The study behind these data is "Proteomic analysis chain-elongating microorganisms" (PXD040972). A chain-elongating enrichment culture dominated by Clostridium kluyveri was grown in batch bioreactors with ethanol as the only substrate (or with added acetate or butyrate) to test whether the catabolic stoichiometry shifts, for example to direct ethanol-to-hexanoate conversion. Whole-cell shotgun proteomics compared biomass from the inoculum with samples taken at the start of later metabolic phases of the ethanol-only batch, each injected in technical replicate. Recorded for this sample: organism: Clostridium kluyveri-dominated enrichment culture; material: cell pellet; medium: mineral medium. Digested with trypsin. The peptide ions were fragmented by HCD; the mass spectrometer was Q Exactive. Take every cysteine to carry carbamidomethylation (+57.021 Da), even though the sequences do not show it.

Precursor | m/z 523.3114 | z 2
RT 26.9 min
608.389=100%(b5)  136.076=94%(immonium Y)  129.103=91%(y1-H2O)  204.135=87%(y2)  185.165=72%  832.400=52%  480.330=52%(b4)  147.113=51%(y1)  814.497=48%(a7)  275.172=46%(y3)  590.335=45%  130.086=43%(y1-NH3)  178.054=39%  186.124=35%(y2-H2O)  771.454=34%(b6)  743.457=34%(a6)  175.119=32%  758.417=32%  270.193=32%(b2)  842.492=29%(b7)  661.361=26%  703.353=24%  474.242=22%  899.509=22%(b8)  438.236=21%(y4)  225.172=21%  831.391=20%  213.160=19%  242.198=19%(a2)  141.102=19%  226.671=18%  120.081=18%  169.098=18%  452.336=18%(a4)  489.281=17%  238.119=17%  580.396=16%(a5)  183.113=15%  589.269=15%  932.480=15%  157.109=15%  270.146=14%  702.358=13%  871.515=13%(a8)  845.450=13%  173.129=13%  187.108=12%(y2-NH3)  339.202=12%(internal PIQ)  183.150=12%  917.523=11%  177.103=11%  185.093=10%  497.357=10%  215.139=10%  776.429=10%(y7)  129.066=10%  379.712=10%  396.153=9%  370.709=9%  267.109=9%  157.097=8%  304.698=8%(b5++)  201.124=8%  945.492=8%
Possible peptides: {"RIPIQYAGK": "99%"}
Chemical formula: C48H80N14O12; Theoretical neutral mass: 1044.6080 Da; Precursor mass error: +0.2 ppm; Intensity explained: 55%; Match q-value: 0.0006; Stretches of unproven order: R1-I2, P3-I4
Probably co-isolated: VIEIDNQGR, 2+, precursor 522.28. Ions: y1 175.119, b2 213.160, y4 474.242, y5 589.269, y6 702.358, y7 831.391